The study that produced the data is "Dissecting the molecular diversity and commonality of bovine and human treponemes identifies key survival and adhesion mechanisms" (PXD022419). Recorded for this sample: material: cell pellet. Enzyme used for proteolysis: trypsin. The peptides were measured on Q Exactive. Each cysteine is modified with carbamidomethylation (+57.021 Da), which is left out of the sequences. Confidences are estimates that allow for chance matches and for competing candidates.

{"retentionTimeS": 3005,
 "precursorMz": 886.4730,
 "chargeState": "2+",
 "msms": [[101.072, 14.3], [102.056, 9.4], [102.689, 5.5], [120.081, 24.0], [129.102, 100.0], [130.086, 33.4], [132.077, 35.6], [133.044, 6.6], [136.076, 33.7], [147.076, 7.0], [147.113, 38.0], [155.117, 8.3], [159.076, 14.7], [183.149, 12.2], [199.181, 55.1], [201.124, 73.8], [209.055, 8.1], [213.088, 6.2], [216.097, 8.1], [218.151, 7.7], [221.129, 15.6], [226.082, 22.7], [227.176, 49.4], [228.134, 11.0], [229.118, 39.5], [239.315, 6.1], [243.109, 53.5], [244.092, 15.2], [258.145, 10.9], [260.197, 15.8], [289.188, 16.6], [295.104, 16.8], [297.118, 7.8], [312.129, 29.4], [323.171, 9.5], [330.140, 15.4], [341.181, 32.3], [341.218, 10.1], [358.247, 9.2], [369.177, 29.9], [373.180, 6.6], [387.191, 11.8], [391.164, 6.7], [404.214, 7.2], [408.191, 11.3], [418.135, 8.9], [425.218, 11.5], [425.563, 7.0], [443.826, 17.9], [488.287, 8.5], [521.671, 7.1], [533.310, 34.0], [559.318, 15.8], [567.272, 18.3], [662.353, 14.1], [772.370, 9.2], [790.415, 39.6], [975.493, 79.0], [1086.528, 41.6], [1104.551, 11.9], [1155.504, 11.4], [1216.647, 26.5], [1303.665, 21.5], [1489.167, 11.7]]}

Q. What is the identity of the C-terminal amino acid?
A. Lysine, written K.

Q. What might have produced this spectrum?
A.
* ILNQSLQGQGAECLLK: almost certain, 99%

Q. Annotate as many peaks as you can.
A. 147.113 (y1) | 260.197 (y2) | 533.310 (y4) | 662.353 (y5) | 790.415 (y7) | 975.493 (y9) | 1303.665 (y12) | 227.176 (b2) | 341.218 (b3) | 129.102 (y1-H2O) | 130.086 (y1-NH3) | 1086.528 (y10-NH3) | 199.181 (a2) | 243.109 (internal GQG) | 312.129 (internal NQS-H2O) | 330.140 (internal NQS) | 101.072 (Q immonium) | 102.056 (E immonium) | 133.044 (C(cam) immonium)

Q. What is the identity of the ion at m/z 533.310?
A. The peak at m/z 533.310 is assigned to y4, which represents the last 4 residues (CLLK), charge 1+.

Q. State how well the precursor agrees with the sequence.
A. With a calculated m/z of 886.4722, the error comes to +0.9 ppm.